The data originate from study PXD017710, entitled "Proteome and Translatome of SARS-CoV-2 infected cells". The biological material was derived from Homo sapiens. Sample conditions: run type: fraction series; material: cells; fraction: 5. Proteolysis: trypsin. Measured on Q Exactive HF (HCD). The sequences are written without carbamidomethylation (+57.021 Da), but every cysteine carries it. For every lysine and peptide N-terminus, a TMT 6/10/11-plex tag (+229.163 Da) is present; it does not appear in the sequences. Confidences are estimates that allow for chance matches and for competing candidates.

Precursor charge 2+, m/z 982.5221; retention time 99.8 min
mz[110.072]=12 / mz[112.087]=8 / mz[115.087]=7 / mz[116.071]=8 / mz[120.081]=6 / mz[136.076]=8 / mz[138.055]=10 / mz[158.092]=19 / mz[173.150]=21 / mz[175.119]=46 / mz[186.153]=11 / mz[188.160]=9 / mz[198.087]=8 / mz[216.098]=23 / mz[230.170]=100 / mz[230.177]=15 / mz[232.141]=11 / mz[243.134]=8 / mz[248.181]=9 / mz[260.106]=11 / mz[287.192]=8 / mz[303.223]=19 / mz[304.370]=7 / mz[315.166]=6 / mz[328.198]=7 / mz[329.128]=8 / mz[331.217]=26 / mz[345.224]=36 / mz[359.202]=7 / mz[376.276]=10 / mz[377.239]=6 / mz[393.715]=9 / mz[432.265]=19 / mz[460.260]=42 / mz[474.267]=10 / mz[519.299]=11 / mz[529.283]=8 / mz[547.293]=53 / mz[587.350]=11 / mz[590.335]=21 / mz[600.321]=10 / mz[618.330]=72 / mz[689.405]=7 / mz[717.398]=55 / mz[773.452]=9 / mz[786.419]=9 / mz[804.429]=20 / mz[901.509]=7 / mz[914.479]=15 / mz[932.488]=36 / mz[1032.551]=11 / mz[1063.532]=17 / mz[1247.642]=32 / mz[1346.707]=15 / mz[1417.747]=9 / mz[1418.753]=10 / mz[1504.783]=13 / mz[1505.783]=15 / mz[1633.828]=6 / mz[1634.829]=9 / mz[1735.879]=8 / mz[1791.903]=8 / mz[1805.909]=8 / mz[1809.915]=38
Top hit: TESAVSQMQSVIELGR (near certain)
Calculated monoisotopic mass: 1963.0247 Da
Mass error: +2.5 ppm
Intensity explained: 79%
Bonds covered: 14 of 15
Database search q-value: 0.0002
Peak annotations:
m/z 175.119: y1
m/z 232.141: y2
m/z 345.224: y3
m/z 474.267: y4
m/z 587.350: y5
m/z 773.452: y7
m/z 901.509: y8
m/z 1032.551: y9
m/z 1247.642: y11
m/z 1346.707: y12
m/z 1417.747: y13
m/z 1504.783: y14
m/z 1633.828: y15
m/z 331.217: b1
m/z 460.260: b2
m/z 547.293: b3
m/z 618.330: b4
m/z 717.398: b5
m/z 804.429: b6
m/z 932.488: b7
m/z 1063.532: b8
m/z 158.092: y1-NH3
m/z 328.198: y3-NH3
m/z 529.283: b3-H2O
m/z 600.321: b4-H2O
m/z 786.419: b6-H2O
m/z 914.479: b7-H2O
m/z 303.223: a1
m/z 432.265: a2
m/z 519.299: a3
m/z 590.335: a4
m/z 689.405: a5
m/z 198.087: internal SQ-H2O
m/z 216.098: internal SQ
m/z 243.134: internal IE
m/z 260.106: internal QM
m/z 315.166: internal VSQ
m/z 112.087: immonium R-NH3
m/z 230.170: intact tag
m/z 1418.753: y13 isotope
m/z 1505.783: y14 isotope
m/z 1634.829: y15 isotope